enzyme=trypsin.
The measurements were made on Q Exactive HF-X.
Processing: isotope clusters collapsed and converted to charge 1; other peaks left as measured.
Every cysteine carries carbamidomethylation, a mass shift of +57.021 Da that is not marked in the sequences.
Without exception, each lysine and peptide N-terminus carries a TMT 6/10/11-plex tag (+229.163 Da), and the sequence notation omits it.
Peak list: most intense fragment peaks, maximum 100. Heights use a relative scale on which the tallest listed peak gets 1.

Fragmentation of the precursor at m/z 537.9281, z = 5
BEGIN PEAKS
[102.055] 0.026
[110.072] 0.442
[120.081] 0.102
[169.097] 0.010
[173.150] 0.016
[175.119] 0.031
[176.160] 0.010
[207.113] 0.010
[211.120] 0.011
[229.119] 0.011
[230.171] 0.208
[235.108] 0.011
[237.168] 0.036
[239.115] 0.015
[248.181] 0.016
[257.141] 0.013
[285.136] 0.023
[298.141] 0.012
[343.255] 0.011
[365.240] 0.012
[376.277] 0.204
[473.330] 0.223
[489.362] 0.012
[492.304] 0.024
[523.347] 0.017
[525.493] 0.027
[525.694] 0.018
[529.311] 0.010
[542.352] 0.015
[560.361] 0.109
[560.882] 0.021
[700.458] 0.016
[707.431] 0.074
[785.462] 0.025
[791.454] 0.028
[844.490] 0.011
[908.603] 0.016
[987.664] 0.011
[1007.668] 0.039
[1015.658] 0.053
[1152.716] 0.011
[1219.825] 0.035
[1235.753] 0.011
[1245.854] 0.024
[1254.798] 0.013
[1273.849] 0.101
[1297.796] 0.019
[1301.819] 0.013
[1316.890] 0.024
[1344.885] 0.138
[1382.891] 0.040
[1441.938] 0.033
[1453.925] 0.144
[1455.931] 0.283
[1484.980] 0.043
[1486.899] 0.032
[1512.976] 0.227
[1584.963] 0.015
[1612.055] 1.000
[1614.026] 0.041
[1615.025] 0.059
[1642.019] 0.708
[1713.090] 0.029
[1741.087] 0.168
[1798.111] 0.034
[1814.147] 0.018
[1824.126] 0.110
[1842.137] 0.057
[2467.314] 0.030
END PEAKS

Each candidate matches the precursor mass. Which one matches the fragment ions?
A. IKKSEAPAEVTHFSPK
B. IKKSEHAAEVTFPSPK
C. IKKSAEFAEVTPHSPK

A, which is IKKSEAPAEVTHFSPK.

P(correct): 0.99
Peak annotations:
102.06  imm. E
110.07  imm. H
120.08  imm. F
169.10  AP internal
207.11  FS-CO internal
211.12  TH-CO internal
229.12  EV internal
230.17  cleaved tag
235.11  FS internal
237.17  y2++
239.12  TH internal
257.14  HF-CO internal
285.14  HF internal
298.14  EAP internal
343.26  b1
376.28  y1
473.33  y2
542.35  y3-H2O
560.36  y3
707.43  y4
844.49  y5
1245.85  a5
1273.85  b5
1316.89  a6
1344.89  b6
1441.94  b7
1484.98  a8
1512.98  b8
1614.03  a9
1615.03  a9 isotope
1642.02  b9
1713.09  a10
1741.09  b10
1814.15  a11
1824.13  b11-H2O
1842.14  b11